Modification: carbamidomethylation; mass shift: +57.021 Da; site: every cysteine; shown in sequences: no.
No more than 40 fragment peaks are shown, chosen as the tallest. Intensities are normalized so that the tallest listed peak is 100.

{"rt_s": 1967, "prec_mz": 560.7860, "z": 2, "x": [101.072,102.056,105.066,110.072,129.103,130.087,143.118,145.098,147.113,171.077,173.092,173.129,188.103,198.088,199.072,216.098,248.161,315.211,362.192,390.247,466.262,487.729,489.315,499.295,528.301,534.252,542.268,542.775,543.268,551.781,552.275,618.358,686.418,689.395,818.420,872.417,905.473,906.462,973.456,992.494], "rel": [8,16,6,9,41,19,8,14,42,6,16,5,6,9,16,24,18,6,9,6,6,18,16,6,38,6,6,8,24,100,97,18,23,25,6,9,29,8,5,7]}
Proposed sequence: QSSEAEVRSK
Match confidence: firm
Molecular formula: C44H77N15O19; Theoretical neutral mass: 1119.5520 Da; Matched intensity: 68%; Bond coverage: 7 of 9; Precursor neutral mass: 1119.557 Da
Fragment matches:
101.072: a1
102.056: Imm-E
129.103: y1-H2O
130.087: y1-NH3
147.113: y1
188.103: a2
198.088: b2-H2O
199.072: b2-NH3
216.098: b2
390.247: y3
487.729: b9(2+)
489.315: y4
551.781: precursor-H2O(2+)
552.275: precursor-NH3(2+)
618.358: y5
689.395: y6
905.473: y8
992.494: y9

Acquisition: The origin of the sample is Homo sapiens. Sample details: material: colorectal tissue, microdissected cells (FFPE); clinical group: normal mucosa. The data were collected using HCD fragmentation.